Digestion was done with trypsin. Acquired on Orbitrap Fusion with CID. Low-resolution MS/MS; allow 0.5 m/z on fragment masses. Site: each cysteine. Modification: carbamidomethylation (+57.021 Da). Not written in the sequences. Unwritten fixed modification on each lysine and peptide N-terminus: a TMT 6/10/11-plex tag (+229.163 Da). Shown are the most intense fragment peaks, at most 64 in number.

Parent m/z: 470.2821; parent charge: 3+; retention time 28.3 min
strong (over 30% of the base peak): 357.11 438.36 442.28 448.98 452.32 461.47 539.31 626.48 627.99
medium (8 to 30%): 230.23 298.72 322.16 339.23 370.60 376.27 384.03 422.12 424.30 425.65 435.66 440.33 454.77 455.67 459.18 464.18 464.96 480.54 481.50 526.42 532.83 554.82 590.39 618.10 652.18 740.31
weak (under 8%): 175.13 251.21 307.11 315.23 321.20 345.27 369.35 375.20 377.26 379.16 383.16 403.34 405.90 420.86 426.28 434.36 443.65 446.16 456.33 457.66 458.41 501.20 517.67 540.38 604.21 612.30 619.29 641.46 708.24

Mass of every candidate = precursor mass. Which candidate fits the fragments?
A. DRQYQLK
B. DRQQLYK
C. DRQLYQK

Answer B: DRQQLYK. b and y ion matches: 8 for A, 12 for B and 8 for C.

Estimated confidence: 98%
Peak identities:
539.31: y2
376.27: y1
454.77: y5^2
532.83: y6^2
652.18: y3
435.66: b5^2
345.27: b1
612.30: b3-17
501.20: b2
540.38: y2 iso1
377.26: y1 iso1